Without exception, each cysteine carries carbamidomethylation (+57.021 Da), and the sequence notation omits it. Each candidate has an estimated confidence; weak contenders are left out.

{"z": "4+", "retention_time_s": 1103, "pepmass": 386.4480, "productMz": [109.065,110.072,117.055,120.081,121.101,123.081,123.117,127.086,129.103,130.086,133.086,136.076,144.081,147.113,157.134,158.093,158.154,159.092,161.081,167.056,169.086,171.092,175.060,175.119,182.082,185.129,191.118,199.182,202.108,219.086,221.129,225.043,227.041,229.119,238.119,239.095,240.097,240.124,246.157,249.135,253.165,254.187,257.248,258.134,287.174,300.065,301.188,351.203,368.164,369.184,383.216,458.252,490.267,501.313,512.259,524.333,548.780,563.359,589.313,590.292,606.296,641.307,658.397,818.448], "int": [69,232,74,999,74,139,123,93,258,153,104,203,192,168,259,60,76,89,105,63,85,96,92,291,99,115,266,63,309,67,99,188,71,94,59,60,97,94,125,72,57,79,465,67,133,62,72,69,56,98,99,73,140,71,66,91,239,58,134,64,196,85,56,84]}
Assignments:
- Imm-H, 110.07
- Imm-F, 120.08
- a2, 157.13
- y1-NH3, 158.09
- y1, 175.12
- b2, 185.13
- y2, 246.16
- y3, 383.22
- y4, 512.26
- y9²⁺, 548.78
- y10²⁺, 606.30
- y5, 641.31
Proposed sequence: IAFDAREVEEHAR
Assignment confidence: high
Close rivals: none
Elemental formula: C66H103N21O22 | Mass error: +2.7 ppm | Share of listed intensity explained: 32% | Backbone bonds with an ion: 8 of 12 | Source protein: DNA-directed RNA polymerase subunit beta' (rpoC, A0A0K2G9J9) | Order taken from the database: I1-A2, A5-V8

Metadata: Material from Nitrospira moscoviensis was analysed. Experimental condition: strain: M-1; genome: NZ_CP011801.1; material: cells; medium: NOB mineral salts medium with nitrite; setting: membrane bioreactor, steady state; extract: membrane protein fraction (DDM solubilised). Cleaved with trypsin. Spectra from Q Exactive.